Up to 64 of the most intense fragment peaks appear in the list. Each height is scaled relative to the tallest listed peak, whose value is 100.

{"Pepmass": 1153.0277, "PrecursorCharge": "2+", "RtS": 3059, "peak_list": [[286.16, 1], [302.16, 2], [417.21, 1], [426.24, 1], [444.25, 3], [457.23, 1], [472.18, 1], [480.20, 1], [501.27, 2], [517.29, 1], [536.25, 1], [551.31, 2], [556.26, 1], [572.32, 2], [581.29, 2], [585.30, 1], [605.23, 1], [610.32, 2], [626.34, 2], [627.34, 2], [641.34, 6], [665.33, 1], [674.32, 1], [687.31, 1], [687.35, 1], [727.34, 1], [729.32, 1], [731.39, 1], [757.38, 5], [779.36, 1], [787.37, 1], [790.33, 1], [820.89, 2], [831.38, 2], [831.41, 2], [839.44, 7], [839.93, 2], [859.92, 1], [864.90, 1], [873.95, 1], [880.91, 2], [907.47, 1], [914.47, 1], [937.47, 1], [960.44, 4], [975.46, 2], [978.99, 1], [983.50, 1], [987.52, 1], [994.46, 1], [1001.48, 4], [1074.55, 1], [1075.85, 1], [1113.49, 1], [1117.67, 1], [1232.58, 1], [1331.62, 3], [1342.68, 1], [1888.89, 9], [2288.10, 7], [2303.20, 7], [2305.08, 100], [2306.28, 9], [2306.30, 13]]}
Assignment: MGINPIMMSAGELESGN[Deamidated]AGEPAK 85%; or another sequence or form 15%
PTMs: deamidation on N17 | Theoretical neutral mass: 2304.0436 Da | Mass error: -1.2 ppm | Explained intensity: 52% | Cleavages seen: 10 of 22 | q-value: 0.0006 | Residues the ladder does not order: M1-I3, N4-I6, M8-S9, A10-L13, S15-G16, E20-K23
Fragment annotation:
444.25  y4
501.27  y5 +G
572.32  y6 +A
687.35  y7 +N[Deamidated]
831.38  y9 +SG
960.44  y10 +E
302.16  b3 +MGI
626.34  b6 +NPI
757.38  b7 +M
975.46  b9 +MS
426.24  y4-H2O
727.34  y8-NH3
2305.08  prec

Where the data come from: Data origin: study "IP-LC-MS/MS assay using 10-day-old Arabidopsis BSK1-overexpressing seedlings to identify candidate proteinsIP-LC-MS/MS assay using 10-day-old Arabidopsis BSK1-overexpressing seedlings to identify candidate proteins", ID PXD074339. Species sampled: Arabidopsis thaliana. Recorded for this sample: material: seedlings; time: 10 days; extract: anti-GFP immunoprecipitation. The digesting enzyme was trypsin. Spectra were recorded on timsTOF Pro using CID fragmentation.